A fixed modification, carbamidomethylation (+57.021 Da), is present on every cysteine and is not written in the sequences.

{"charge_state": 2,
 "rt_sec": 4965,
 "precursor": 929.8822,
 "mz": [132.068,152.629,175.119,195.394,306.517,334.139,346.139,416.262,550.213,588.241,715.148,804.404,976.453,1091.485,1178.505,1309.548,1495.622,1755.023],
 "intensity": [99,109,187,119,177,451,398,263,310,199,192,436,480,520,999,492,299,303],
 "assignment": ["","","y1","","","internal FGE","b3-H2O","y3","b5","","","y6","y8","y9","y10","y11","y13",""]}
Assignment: DTFGEMSDGDMQEQLR (confidence 99%)
Calculated monoisotopic mass: 1857.7509 Da
Mass error: -0.6 ppm
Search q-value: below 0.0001
Protein: Matrix-remodeling-associated protein 7 (Mxra7, Q9CZH7)
Position in protein: 159-174
Measured neutral mass: 1857.750 Da
Order not fixed by the main ion series: D1-F3, G4-E5, G9-D10, M11-E13, Q14-L15

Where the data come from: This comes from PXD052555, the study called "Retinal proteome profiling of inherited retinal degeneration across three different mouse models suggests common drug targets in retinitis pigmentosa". The sample was obtained from Mus musculus. Recorded for this sample: material: retina; genotype: Pde6b rd10 homozygous; health: retinitis pigmentosa model; time: postnatal day 38; setting: dark rearing to postnatal day 28, then cyclic light rearing for 9 days; sex: female. Digestion was done with trypsin. Run on Q Exactive, fragmented with HCD.